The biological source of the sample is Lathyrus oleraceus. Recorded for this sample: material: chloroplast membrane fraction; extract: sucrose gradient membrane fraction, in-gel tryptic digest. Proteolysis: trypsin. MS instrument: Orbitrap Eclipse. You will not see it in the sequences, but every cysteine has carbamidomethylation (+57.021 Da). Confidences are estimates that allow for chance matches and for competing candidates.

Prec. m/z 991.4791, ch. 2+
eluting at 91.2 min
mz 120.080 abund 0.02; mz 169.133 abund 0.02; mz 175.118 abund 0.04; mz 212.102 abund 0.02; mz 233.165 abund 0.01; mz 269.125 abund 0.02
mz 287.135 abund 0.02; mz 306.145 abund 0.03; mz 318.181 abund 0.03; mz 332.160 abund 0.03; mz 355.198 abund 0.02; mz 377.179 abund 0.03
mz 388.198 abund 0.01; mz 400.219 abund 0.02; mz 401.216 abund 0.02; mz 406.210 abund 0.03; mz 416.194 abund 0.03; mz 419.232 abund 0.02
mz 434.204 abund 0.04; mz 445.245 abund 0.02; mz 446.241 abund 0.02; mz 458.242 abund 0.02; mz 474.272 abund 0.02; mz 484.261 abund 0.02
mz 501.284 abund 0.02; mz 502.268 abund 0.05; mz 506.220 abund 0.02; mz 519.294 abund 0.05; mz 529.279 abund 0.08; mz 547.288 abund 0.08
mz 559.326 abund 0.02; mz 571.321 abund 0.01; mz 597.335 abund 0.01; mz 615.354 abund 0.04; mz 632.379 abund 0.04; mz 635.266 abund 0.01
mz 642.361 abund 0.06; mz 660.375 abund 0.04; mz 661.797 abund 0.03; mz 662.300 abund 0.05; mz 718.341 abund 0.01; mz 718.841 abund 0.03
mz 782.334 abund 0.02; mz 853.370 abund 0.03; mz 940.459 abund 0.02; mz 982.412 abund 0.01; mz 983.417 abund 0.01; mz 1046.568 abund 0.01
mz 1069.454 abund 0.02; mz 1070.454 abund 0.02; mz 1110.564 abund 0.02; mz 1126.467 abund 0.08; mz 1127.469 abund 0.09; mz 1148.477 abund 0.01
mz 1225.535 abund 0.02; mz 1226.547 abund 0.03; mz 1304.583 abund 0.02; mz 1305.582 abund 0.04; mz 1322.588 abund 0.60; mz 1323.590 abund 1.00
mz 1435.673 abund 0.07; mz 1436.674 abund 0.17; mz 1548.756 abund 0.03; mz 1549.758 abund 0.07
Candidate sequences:
1) GATGFLLPVGSEAFEESDR (confidence 99%)
Modified residues: none
Formula: C87H132N22O31
Monoisotopic mass: 1980.9429 Da
Error: +0.4 ppm
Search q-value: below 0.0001
Protein: RING-type E3 ubiquitin transferase (KIW84_064611, A0A9D4WAR0)
Position in protein: 175-193
Organism: Pisum sativum
Observed mass: 1980.944 Da
Assigned peaks:
120.080,imm(F)
175.118,y1
212.102,b3-H2O
269.125,b4-H2O
287.135,b4
306.145,int(TGF)
318.181,int(GFL)
377.179,y3
406.210,a5
416.194,b5-H2O
419.232,int(TGFL)
434.204,b5
506.220,y4
519.294,a6
529.279,b6-H2O
547.288,b6
632.379,a7
635.266,y5
642.361,b7-H2O
660.375,b7
661.797,y12²⁺
718.341,y13²⁺
782.334,y6
853.370,y7
982.412,y8
983.417,y8 13C
1069.454,y9
1126.467,y10
1127.469,y10 13C
1225.535,y11
1304.583,y12-H2O
1322.588,y12
1435.673,y13
1548.756,y14